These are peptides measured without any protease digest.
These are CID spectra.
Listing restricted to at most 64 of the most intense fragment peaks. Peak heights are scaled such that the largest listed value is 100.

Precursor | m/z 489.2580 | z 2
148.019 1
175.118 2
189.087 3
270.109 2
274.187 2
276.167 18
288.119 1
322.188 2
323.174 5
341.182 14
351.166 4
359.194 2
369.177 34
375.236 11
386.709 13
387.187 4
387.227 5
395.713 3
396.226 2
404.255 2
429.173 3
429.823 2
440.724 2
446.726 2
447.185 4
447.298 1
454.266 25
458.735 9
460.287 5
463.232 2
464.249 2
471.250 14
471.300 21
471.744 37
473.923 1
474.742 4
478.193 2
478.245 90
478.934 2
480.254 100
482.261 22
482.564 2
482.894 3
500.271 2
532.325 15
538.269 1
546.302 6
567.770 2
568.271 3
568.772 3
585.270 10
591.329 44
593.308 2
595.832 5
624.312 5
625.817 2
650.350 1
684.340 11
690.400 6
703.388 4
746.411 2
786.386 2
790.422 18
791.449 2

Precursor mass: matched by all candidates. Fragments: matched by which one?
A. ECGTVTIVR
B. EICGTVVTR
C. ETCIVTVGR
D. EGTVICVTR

Option D: EGTVICVTR. Number of matched b and y ions: 2 for A, 3 for B, 2 for C and 11 for D.

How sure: 0.99
Interpreted peaks:
* 175.118 = y1
* 270.109 = b3-H2O
* 276.167 = y2
* 288.119 = b3
* 359.194 = a4
* 369.177 = b4-H2O
* 375.236 = y3
* 387.187 = b4
* 396.226 = y7++
* 478.245 = y4
* 480.254 = precursor-H2O++
* 482.261 = b5-H2O
* 500.271 = b5
* 585.270 = b6-H2O
* 591.329 = y5
* 684.340 = b7-H2O
* 690.400 = y6
* 791.449 = y7